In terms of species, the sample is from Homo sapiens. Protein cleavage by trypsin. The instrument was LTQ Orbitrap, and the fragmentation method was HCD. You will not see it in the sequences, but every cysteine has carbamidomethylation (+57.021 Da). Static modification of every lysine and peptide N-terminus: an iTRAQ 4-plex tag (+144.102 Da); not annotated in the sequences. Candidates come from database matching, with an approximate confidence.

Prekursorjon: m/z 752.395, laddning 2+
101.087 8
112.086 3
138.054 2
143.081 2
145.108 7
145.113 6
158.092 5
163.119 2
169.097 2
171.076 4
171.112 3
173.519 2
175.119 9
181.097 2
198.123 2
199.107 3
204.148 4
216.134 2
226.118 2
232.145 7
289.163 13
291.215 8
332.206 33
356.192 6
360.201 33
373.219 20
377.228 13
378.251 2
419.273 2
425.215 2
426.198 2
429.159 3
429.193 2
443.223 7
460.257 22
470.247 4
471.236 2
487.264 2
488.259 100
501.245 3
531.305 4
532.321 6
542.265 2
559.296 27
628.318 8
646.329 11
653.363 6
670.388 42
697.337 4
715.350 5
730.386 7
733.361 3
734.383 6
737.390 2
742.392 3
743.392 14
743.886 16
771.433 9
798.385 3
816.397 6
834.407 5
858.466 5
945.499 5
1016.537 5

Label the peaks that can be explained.
175.119 is y1 | 373.219 is y3 | 460.257 is y4 | 670.388 is y6 | 771.433 is y7 | 858.466 is y8 | 945.499 is y9 | 1016.537 is y10 | 289.163 is b2 | 360.201 is b3 | 488.259 is b4 | 559.296 is b5 | 646.329 is b6 | 733.361 is b7 | 834.407 is b8 | 158.092 is y1-NH3 | 356.192 is y3-NH3 | 443.223 is y4-NH3 | 653.363 is y6-NH3 | 470.247 is b4-H2O | 471.236 is b4-NH3 | 542.265 is b5-NH3 | 628.318 is b6-H2O | 715.350 is b7-H2O | 816.397 is b8-H2O | 204.148 is a1 | 332.206 is a3 | 531.305 is a5 | 743.392 is precursor-H2O^2+ | 743.886 is precursor-NH3^2+ | 171.112 is int TP-CO | 181.097 is int TP-H2O | 199.107 is int TP | 112.086 is imm(R-NH3) | 145.108 is tag ion

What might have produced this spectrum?
SGAQASSTPLSPTR 0.99

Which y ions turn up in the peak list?
y1, y3, y4, y6, y7, y8, y9 and y10.

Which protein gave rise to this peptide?
Prelamin-A/C (LMNA, P02545), residues 12 to 25.